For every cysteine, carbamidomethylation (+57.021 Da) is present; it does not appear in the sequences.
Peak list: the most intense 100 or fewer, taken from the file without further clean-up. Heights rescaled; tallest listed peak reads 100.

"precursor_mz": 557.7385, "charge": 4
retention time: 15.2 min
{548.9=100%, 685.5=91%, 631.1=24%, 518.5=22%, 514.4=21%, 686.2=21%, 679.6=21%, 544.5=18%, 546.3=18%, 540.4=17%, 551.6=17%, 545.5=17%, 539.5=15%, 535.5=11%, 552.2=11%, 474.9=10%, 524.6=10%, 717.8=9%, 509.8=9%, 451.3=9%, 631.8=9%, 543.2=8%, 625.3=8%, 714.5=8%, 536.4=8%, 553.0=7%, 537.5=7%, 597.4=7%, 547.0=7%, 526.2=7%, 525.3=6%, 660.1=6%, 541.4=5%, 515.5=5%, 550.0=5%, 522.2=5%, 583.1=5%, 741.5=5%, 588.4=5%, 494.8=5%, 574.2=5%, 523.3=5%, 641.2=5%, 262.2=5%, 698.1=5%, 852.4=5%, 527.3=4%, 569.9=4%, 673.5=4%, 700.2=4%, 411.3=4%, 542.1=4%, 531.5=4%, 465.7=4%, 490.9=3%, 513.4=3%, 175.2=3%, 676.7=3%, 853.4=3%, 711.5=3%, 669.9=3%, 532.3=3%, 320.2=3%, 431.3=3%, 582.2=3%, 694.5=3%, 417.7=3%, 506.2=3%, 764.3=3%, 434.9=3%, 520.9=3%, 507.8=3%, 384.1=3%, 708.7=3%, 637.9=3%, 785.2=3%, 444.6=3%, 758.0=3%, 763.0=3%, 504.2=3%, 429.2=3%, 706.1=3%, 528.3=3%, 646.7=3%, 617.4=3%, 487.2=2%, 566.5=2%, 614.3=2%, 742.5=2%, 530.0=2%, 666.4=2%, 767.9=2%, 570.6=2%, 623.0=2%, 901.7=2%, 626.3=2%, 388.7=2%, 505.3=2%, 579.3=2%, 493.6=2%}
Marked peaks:
m/z 474.9: y9^2
m/z 518.5: y10^2
m/z 631.1: y19^3
m/z 714.5: y21^3
m/z 685.5: y20^3 or b21^3
Peptide matches:
1) SSYGQHSSGSSQSSGYGQHGSR	very high
Mods: none; Molecular formula: C88H130N32O37; Monoisotopic mass: 2226.9275 Da; Precursor mass error: -1.2 ppm; Matched intensity: 20%; Source protein: Filaggrin-2 (FLG2, Q5D862); Species: Homo sapiens; Specificity: one end was not made by the enzyme

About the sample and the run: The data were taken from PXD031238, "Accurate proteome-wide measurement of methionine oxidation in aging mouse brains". Species sampled: Mus musculus. The sample: strain: C57BL/6; material: brain cortex. Digestion enzyme: trypsin. Spectra were acquired by CID fragmentation; the instrument was Orbitrap Fusion Lumos. Fragment masses are of low resolution, good to about 0.5 m/z.